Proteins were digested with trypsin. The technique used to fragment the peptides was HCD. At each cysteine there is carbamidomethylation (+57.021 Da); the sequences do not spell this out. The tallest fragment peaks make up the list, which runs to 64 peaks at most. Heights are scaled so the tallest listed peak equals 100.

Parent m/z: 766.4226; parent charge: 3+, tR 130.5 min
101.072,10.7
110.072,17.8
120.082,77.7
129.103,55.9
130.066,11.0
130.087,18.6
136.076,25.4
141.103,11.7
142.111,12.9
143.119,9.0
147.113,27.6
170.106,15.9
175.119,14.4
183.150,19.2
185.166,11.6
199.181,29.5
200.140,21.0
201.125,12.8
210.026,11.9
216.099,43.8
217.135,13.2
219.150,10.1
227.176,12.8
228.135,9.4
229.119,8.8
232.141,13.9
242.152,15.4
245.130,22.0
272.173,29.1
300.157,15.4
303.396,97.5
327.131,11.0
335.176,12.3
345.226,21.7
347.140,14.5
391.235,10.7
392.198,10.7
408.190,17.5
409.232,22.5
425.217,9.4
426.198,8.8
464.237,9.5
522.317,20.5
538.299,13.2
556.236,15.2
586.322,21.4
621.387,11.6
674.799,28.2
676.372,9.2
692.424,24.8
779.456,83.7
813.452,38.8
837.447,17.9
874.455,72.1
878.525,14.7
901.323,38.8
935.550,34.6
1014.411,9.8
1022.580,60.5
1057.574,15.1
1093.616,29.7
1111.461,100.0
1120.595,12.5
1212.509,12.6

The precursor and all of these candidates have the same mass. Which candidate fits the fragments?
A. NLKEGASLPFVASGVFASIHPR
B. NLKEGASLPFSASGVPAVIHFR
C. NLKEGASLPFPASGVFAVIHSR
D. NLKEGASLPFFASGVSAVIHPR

Option D: NLKEGASLPFFASGVSAVIHPR. Number of matched b and y ions: 7 for A, 4 for B, 4 for C and 14 for D.

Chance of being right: 99%
Assignments: y1 (175.119), y2 (272.173), y3 (409.232), y4 (522.317), y5 (621.387), y6 (692.424), y7 (779.456), y8 (878.525), y9 (935.550), y10 (1022.580), y11 (1093.616), b2 (228.135), b8 (813.452), b10 (1057.574), b3-NH3^2 (170.106), a2 (200.140), int. GAS (216.099), int. PFF (392.198), Imm-H (110.072), Imm-F (120.082)